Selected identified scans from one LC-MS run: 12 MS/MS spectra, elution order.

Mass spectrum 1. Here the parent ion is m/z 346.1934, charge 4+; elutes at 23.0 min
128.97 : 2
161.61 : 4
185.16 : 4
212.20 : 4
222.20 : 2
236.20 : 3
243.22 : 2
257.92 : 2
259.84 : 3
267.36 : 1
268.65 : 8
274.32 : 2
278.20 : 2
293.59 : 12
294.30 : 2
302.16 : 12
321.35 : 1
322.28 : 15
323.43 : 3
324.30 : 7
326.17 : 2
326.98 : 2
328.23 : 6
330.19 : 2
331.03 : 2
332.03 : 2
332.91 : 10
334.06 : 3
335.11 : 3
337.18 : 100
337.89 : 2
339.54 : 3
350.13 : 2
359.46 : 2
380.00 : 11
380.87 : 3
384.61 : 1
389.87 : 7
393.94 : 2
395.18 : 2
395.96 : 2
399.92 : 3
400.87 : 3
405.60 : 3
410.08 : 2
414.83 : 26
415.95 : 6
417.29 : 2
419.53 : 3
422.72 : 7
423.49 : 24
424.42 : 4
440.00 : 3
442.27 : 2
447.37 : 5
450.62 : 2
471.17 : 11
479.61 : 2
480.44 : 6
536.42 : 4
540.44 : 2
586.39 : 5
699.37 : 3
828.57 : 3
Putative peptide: K(+8.01)R(+10.01)GEDIELTHR(+10.01)
Chance of being right: 99%
Not ruled out: none close
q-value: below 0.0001; Neutral mass: 1380.744 Da; Residues whose order the peaks leave open: K1-R2, G3-E4
Peak identities:
- 185.16: y1+
- 268.65: y4++
- 293.59: b5-H2O++
- 322.28: y2+
- 359.46: b6++
- 389.87: y6++
- 414.83: b7-H2O++
- 423.49: y3+
- 424.42: y3+ M+1
- 447.37: y7++
- 471.17: b4-H2O+ or b8-H2O++
- 480.44: b8++
- 536.42: y4+
- 540.44: y9++

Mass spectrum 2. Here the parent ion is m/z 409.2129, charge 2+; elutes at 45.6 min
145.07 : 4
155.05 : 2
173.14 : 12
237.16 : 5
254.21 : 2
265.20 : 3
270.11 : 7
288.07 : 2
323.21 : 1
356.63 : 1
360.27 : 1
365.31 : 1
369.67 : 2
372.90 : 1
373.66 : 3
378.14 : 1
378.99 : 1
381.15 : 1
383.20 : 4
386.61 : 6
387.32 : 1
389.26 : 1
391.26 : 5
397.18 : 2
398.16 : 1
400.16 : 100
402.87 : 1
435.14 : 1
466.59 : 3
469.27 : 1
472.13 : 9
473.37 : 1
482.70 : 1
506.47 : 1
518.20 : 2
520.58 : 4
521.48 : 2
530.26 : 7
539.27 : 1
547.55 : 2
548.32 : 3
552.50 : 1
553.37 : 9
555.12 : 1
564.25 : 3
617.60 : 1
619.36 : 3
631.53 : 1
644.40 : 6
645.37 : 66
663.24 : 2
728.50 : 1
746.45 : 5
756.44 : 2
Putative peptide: ATDFIDK(+8.01)
Chance of being right: 99%
Not ruled out: none close
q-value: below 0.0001; Neutral mass: 816.411 Da; Residues whose order the peaks leave open: D3-F4, D6-K7
Peak identities:
- 145.07: a2+
- 173.14: b2+
- 373.66: y6++
- 383.20: y3+
- 400.16: prec-H2O++
- 548.32: b5+
- 645.37: y5+
- 746.45: y6+

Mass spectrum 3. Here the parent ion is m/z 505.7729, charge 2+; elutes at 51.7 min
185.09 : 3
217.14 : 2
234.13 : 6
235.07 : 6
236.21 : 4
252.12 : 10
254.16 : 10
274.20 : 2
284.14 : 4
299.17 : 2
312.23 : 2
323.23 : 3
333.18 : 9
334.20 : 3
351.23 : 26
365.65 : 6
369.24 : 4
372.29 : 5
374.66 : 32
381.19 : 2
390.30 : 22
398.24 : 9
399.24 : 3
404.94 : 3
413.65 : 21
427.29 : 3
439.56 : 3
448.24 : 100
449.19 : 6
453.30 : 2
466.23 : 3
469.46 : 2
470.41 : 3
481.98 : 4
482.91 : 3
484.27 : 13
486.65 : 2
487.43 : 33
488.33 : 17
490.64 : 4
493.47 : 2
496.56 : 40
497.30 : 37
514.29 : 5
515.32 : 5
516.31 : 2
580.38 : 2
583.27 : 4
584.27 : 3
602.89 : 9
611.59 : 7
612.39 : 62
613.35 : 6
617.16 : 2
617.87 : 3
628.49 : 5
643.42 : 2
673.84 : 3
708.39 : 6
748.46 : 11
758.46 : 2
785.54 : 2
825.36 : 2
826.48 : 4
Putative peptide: DFK(+8.01)DVVNR(+10.01)
Chance of being right: 99%
Not ruled out: none close
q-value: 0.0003; Neutral mass: 1009.531 Da; Residues whose order the peaks leave open: none
Peak identities:
- 185.09: y1+
- 235.07: a2+
- 299.17: y2+
- 374.66: y6++
- 398.24: y3+
- 399.24: b3+
- 413.65: b7++
- 448.24: y7++
- 496.56: prec-H2O++
- 497.30: y4+
- 514.29: b4+
- 612.39: y5+
- 613.35: b5+
- 748.46: y6+
- 826.48: b7+

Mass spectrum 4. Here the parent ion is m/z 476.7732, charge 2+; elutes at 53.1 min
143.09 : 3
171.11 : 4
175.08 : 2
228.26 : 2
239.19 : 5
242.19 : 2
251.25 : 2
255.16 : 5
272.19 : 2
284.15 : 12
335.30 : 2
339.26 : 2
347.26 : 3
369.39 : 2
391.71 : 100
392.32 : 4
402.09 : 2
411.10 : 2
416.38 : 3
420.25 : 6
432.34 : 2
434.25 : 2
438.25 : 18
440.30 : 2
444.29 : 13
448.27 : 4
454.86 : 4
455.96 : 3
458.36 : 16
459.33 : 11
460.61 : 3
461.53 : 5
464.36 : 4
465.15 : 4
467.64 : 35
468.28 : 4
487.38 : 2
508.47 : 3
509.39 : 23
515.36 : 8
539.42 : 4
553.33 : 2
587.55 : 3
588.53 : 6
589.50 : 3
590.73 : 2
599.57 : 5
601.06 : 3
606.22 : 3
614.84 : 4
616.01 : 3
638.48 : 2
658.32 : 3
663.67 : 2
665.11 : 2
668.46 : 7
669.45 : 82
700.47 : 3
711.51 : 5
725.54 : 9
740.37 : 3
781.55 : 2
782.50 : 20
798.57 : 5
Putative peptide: GLIC(+57.02)APVSK(+8.01)
Chance of being right: 99%
Not ruled out: none close
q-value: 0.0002; Neutral mass: 951.532 Da; Residues whose order the peaks leave open: G1-L2, P6-V7
Peak identities:
- 143.09: a2+
- 171.11: b2+
- 242.19: y2+
- 284.15: b3+
- 391.71: y7++
- 438.25: y4+
- 444.29: b4+
- 467.64: prec-H2O++
- 509.39: y5+
- 515.36: b5+
- 669.45: y6+
- 711.51: b7+
- 782.50: y7+
- 798.57: b8+

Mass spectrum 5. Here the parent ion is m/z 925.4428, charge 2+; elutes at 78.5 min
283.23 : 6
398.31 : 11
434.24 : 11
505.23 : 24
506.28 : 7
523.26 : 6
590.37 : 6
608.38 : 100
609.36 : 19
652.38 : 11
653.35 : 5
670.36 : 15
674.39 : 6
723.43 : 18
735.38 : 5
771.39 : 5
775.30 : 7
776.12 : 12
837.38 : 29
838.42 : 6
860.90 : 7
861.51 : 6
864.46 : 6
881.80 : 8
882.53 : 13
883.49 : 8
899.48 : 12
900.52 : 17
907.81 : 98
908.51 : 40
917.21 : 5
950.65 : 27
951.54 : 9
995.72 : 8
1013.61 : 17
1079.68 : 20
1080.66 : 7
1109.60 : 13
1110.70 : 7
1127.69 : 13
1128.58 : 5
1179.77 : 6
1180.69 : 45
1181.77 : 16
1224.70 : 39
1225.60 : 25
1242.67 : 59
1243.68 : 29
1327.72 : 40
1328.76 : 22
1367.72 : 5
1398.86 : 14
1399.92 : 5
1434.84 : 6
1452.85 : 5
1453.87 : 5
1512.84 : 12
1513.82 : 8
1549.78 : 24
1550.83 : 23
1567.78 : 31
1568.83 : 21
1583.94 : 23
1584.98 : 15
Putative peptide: EHANAFTELNDPIDQK(+8.01)
Chance of being right: 99%
Not ruled out: none close
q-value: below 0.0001; Neutral mass: 1848.871 Da; Residues whose order the peaks leave open: P12-I13, Q15-K16
Peak identities:
- 283.23: y2+
- 398.31: y3+
- 434.24: b4-H2O+
- 505.23: b5-H2O+
- 523.26: b5+
- 590.37: y5-H2O+
- 608.38: y5+
- 609.36: y5+ M+1
- 652.38: b6-H2O+
- 670.36: b6+
- 723.43: y6+
- 771.39: b7+
- 837.38: y7+
- 838.42: y7+ M+1
- 860.90: y15++
- 882.53: b8-H2O+
- 900.52: b8+
- 950.65: y8+
- 951.54: y8+ M+1
- 1013.61: b9+
- 1079.68: y9+
- 1080.66: y9+ M+1
- 1109.60: b10-H2O+
- 1127.69: b10+
- 1128.58: b10+ M+1
- 1180.69: y10+
- 1181.77: y10+ M+1
- 1224.70: b11-H2O+
- 1242.67: b11+
- 1243.68: b11+ M+1
- 1327.72: y11+
- 1328.76: y11+ M+1
- 1398.86: y12+
- 1399.92: y12+ M+1
- 1434.84: b13-H2O+
- 1452.85: b13+
- 1453.87: b13+ M+1
- 1512.84: y13+
- 1513.82: y13+ M+1
- 1549.78: b14-H2O+
- 1550.83: b14-H2O+ M+1
- 1567.78: b14+
- 1568.83: b14+ M+1
- 1583.94: y14+
- 1584.98: y14+ M+1

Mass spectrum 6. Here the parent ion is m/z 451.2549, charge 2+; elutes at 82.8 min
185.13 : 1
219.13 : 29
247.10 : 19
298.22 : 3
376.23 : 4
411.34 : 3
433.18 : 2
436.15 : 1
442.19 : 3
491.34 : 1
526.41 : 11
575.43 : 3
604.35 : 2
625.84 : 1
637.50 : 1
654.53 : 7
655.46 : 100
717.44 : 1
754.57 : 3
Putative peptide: FVEDLIR(+10.01)
Chance of being right: 99%
Not ruled out: none close
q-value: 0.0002; Neutral mass: 900.495 Da; Residues whose order the peaks leave open: none
Peak identities:
- 185.13: y1+
- 219.13: a2+
- 247.10: b2+
- 298.22: y2+
- 376.23: b3+
- 411.34: y3+
- 491.34: b4+
- 526.41: y4+
- 604.35: b5+
- 655.46: y5+
- 717.44: b6+
- 754.57: y6+

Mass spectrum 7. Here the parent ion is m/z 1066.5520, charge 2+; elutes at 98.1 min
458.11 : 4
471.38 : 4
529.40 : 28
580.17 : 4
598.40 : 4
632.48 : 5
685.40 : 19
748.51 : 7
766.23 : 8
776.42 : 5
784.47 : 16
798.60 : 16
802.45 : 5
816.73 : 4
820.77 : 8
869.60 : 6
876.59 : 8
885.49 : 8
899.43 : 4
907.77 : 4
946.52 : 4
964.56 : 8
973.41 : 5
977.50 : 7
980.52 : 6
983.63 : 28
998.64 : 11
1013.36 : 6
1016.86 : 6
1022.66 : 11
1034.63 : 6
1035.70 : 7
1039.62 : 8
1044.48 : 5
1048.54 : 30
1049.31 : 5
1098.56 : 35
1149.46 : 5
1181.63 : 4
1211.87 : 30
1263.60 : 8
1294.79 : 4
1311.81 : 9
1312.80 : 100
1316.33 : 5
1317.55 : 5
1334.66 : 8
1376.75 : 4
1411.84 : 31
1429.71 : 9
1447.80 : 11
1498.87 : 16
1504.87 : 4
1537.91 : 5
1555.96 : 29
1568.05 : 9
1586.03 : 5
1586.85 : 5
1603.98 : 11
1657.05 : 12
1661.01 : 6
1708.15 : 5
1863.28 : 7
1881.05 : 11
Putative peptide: VSTTSTGSVTLDNALGVGGYPK(+8.01)
Chance of being right: 99%
Not ruled out: none close
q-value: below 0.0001; Neutral mass: 2131.089 Da; Residues whose order the peaks leave open: V1-S5, G19-Y20, P21-K22
Peak identities:
- 529.40: y5+
- 685.40: y7+
- 798.60: y8+
- 802.45: b9-H2O+
- 869.60: y9+
- 964.56: y20-H2O++
- 983.63: y10+
- 1034.63: b11+
- 1098.56: y11+
- 1211.87: y12+
- 1263.60: b13+
- 1294.79: y13-H2O+
- 1312.80: y13+
- 1334.66: b14+
- 1411.84: y14+
- 1429.71: b15-H2O+
- 1447.80: b15+
- 1498.87: y15+
- 1504.87: b16+
- 1537.91: y16-H2O+
- 1555.96: y16+
- 1586.03: b17-H2O+
- 1603.98: b17+
- 1657.05: y17+
- 1661.01: b18+
- 1881.05: b20+

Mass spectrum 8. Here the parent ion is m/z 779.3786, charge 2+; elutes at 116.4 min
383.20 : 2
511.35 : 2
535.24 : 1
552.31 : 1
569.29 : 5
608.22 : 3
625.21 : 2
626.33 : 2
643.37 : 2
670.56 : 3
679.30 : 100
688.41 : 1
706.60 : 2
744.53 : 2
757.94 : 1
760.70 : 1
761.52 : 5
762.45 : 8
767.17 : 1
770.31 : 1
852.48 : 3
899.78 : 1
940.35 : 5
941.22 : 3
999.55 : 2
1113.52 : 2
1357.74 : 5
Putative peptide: SIPFNFASYMSASK(+8.01)
Chance of being right: 90%
Not ruled out: none close
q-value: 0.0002; Neutral mass: 1556.743 Da; Residues whose order the peaks leave open: S1-I2, P3-F4, N5-F6, A7-K14
Peak identities:
- 670.56: y12-H2O++
- 679.30: y12++
- 688.41: b6-H2O+
- 706.60: b6+
- 852.48: y8+
- 1113.52: y10+
- 1357.74: y12+

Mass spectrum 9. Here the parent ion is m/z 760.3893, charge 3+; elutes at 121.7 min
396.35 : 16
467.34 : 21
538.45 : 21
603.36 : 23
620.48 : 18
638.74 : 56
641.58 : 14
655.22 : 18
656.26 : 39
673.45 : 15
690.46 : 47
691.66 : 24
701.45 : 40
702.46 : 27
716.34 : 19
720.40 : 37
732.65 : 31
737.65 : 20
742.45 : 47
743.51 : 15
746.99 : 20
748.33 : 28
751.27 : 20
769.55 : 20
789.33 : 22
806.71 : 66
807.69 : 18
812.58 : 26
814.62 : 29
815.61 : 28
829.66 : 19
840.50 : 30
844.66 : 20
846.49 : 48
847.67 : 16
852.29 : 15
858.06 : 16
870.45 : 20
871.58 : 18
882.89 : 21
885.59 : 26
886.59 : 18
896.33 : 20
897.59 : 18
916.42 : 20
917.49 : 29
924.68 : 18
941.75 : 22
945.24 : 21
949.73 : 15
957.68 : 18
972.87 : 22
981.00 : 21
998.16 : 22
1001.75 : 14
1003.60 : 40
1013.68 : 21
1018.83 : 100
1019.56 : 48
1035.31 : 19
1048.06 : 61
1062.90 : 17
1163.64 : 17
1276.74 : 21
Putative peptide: TAYAGATTGQQLLYALDEQVR(+10.01)
Chance of being right: 90%
Not ruled out: none close
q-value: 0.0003; Neutral mass: 2278.146 Da; Residues whose order the peaks leave open: T1-Y3, A4-L12, D17-V20
Peak identities:
- 638.74: b13++
- 656.26: y5+
- 720.40: b14++
- 769.55: y6+
- 812.58: b16++
- 840.50: y7+
- 972.87: y18++
- 1003.60: y8+
- 1048.06: b20++
- 1163.64: b12+
- 1276.74: b13+

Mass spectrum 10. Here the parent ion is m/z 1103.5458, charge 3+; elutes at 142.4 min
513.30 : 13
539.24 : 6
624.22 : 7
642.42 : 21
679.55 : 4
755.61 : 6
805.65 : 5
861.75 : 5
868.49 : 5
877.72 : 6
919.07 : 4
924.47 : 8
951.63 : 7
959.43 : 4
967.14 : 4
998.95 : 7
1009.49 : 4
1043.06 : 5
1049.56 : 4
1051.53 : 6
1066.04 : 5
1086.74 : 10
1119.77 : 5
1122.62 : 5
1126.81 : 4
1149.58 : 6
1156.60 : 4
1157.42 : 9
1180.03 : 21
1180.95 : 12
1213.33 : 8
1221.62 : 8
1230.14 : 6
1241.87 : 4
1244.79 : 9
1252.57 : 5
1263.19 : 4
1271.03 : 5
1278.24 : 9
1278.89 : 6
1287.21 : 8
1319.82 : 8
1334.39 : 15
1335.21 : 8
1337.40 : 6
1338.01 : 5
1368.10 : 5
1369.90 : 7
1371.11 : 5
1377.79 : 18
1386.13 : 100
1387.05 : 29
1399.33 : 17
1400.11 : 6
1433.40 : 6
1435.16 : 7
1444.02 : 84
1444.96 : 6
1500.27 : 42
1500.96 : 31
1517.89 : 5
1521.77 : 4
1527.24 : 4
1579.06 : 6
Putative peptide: YFIDPTTLGEGGLK(+8.01)EYFENEELIEPFNK(+8.01)
Chance of being right: 90%
Not ruled out: none close
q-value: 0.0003; Neutral mass: 3307.616 Da; Residues whose order the peaks leave open: Y1-D4, T6-L8, G9-E10, G11-K14, E15-F17, E18-N19, P25-K28
Peak identities:
- 513.30: y4+
- 539.24: b4+
- 642.42: y5+
- 755.61: y6+
- 868.49: y7+
- 951.63: b8+
- 1086.74: y18++
- 1126.81: y9+
- 1156.60: b20++
- 1180.03: y20++
- 1334.39: b23++
- 1337.40: y23++
- 1369.90: y11+
- 1386.13: y24++
- 1500.96: b14+

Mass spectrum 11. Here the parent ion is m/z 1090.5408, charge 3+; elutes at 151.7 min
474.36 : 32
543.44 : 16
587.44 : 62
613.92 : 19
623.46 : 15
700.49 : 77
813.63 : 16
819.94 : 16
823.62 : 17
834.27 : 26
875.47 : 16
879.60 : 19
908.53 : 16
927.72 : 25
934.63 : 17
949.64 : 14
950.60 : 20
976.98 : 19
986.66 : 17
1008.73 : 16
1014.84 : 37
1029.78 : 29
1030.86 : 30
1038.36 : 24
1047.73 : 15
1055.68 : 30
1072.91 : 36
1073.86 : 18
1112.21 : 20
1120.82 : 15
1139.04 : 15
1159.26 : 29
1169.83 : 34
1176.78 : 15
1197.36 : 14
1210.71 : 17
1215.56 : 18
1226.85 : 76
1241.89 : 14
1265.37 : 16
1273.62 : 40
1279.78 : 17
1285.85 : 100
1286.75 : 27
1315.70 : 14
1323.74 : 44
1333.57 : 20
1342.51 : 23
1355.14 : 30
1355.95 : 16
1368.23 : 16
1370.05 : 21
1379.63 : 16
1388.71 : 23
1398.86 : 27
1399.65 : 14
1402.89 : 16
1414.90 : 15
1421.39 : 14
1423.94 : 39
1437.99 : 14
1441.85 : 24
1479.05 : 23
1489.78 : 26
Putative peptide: GLSATIEEFVYAAEYIASQGNQNIILC(+57.02)ER(+10.01)
Chance of being right: 90%
Not ruled out: none close
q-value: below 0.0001; Neutral mass: 3268.601 Da; Residues whose order the peaks leave open: G1-I6, E7-V10, A12-I16, S18-Q19, E28-R29
Peak identities:
- 474.36: y3+
- 543.44: b6+
- 587.44: y4+
- 613.92: y10++
- 700.49: y5+
- 813.63: y6+
- 879.60: b16++
- 927.72: y7+
- 949.64: b18-H2O++
- 1030.86: y18++
- 1047.73: b10+
- 1055.68: y8+
- 1112.21: y19++
- 1169.83: y9+
- 1210.71: b11+
- 1226.85: y10+
- 1285.85: b24++
- 1342.51: b25++
- 1398.86: b26++
- 1441.85: y12+
- 1479.05: b27++

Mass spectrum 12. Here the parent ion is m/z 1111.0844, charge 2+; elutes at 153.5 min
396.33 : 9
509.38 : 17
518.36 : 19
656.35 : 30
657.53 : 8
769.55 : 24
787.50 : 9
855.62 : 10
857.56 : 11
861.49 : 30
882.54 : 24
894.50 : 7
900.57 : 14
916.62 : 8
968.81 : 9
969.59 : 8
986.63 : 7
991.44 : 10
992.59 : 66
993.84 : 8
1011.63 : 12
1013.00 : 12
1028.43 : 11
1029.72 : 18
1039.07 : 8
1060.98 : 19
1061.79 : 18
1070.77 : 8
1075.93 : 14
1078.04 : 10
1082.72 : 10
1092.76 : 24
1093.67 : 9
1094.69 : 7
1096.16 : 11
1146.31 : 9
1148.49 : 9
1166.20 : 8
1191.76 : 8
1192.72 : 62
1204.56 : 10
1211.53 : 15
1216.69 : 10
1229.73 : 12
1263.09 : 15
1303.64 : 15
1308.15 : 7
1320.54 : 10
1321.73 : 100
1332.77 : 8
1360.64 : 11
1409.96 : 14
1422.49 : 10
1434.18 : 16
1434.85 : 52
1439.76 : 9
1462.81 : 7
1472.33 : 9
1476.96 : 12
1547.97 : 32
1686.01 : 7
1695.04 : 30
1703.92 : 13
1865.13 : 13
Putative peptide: EGGLGLFLIESLMDEVTVYK(+8.01)
Chance of being right: 90%
Not ruled out: none close
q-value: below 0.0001; Neutral mass: 2220.154 Da; Residues whose order the peaks leave open: E1-L4, G5-L6, S11-L12, D14-V16, T17-K20
Peak identities:
- 396.33: b5-H2O+
- 509.38: b6-H2O+
- 518.36: y4+
- 656.35: b7-H2O+
- 657.53: b7-H2O+ M+1
- 769.55: b8-H2O+
- 787.50: b8+
- 861.49: y7+
- 882.54: b9-H2O+
- 900.57: b9+
- 992.59: y8+
- 1011.63: b10-H2O+
- 1029.72: b10+
- 1192.72: y10+
- 1229.73: b12+
- 1303.64: y11-H2O+
- 1321.73: y11+
- 1332.77: a13+
- 1434.85: y12+
- 1547.97: y13+
- 1686.01: b16-H2O+
- 1695.04: y14+
- 1703.92: b16+
- 1865.13: y16+

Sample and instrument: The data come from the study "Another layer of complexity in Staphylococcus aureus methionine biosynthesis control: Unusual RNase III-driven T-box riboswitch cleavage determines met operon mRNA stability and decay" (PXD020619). Sample source (organism): Staphylococcus aureus subsp. aureus str. Newman. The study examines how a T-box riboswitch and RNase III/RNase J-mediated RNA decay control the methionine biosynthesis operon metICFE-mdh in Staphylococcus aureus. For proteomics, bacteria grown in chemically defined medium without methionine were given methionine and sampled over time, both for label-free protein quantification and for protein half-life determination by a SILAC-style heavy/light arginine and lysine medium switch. Proteolysis: trypsin. Tandem mass spectra were obtained by CID. Expect fragment mass errors of up to 0.5 m/z.